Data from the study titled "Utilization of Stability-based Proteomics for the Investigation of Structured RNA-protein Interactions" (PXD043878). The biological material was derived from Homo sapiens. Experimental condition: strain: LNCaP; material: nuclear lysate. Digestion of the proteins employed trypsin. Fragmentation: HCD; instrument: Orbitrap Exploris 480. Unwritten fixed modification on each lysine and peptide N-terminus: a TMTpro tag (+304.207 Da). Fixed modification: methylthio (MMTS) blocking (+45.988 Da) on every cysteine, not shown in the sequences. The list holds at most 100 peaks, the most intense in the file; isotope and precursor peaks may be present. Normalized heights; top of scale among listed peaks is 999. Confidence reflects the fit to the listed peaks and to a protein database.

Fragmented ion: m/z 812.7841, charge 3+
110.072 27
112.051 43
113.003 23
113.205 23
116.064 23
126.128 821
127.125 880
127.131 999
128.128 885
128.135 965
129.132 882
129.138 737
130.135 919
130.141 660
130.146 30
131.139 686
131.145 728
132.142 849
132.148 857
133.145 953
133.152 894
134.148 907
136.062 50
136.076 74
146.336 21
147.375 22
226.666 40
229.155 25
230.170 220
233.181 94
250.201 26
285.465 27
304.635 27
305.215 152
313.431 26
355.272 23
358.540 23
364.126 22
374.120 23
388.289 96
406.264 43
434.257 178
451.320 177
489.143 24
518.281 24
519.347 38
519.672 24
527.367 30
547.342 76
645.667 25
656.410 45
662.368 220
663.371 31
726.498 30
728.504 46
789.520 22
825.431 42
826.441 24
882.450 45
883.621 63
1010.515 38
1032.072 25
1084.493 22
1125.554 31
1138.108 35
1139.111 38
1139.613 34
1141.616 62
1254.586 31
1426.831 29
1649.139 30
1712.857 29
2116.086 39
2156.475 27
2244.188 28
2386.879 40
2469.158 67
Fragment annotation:
mz,ion
451.320,y1 +K
883.621,y2 +K
527.367,y4^2 +AV
656.410,y6^2 +EE
1426.831,y7 +D
434.257,b1 +E
547.342,b2 +I
662.368,b3 +D
825.431,b4 +Y
882.450,b5 +G
1010.515,b6 +Q
1254.586,b8 +DE
406.264,a1
519.347,a2
374.120,internal DEE
136.076,Imm-Y
305.215,cleaved tag
126.128,reporter
127.125,reporter
127.131,reporter
128.128,reporter
128.135,reporter
129.132,reporter
129.138,reporter
130.135,reporter
130.141,reporter
130.146,reporter
131.139,reporter
131.145,reporter
132.142,reporter
132.148,reporter
133.145,reporter
133.152,reporter
134.148,reporter
663.371,b3 isotope
826.441,b4 isotope
Likeliest peptide: EIDYGQDEEAVKK [99%]
Elemental formula: C89[13C]21H177N19[15N]6O35 | Calculated monoisotopic mass: 2435.3366 Da | Precursor mass error: -2.5 ppm | Cleavages seen: 11 of 12 | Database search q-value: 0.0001 | Neutral mass: 2435.330 Da | Peptide ends: one end was not made by the enzyme | Order not shown by the fragments: A10-V11